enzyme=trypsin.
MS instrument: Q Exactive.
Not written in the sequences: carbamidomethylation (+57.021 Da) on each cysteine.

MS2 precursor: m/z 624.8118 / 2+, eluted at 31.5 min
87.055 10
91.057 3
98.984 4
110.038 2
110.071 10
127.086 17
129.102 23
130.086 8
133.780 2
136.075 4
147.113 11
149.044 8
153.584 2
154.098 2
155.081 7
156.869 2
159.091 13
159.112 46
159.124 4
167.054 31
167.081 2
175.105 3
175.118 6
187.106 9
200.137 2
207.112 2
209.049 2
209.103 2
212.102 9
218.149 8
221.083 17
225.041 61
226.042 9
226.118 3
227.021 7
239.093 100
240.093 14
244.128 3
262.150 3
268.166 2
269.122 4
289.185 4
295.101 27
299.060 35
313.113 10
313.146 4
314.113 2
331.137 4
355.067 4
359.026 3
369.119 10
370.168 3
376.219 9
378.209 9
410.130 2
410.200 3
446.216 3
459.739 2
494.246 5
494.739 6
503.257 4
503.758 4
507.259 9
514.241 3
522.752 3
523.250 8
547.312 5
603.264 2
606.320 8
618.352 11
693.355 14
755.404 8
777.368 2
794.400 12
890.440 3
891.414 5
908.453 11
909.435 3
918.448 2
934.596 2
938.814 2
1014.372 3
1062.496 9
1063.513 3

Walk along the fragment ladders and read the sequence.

The 2+ precursor at m/z 624.8118 corresponds to a neutral mass of 1247.609 Da.

Beginning at water plus a proton (19.018), read the y ions from the C-terminus:
y1 147.113: +128.095 = K
y2 218.149: +71.036 = A
y3 289.185: +71.036 = A
y4 376.219: +87.034 = S
y5 507.259: +131.040 = M
y6 606.320: +99.061 = V
y7 693.355: +87.035 = S
y8 794.400: +101.045 = T
y9 908.453: +114.053 = N
The whole peptide (MH+) lies 340.16 above the last y ion, matching a gap of unknown composition

From a start of one proton (1.007), the b ions read from the N-terminal end:
b? 187.106: +186.099 = perhaps W, or S + V (order unknown)
b? 244.128: +57.022 = G

From b 244.128, y 908.453 and the neutral mass: 97.04 = P

Putting the steps together: <186.099>GPNTSVMSAAK. This is not a full sequence.

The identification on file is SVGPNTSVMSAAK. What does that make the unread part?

186.099: SV, 186.100 by calculation
The whole peptide comes to 1247.618 Da, against 1247.609 measured.

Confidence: almost certain, 99%
Ions assigned: imm(N) at 87.055 | y1-H2O+ at 129.102 | y1-NH3+ at 130.086 | y1+ at 147.113 | a2+ at 159.112 | b2+ at 187.106 | y2-H2O+ at 200.137 | y2+ at 218.149 | b3-H2O+ at 226.118 | b3+ at 244.128 | internal GPN at 269.122 | y3+ at 289.185 | internal GPNT at 370.168 | y4+ at 376.219 | y9-NH3++ at 446.216 | y10-H2O++ at 494.246 | y10-NH3++ at 494.739 | y10++ at 503.257 | y10++ iso1 at 503.758 | y5+ at 507.259 | y11-H2O++ at 522.752 | y11-NH3++ at 523.250 | y6+ at 606.320 | y7+ at 693.355 | y8-NH3+ at 777.368 | y8+ at 794.400 | y9-H2O+ at 890.440 | y9-NH3+ at 891.414 | y9+ at 908.453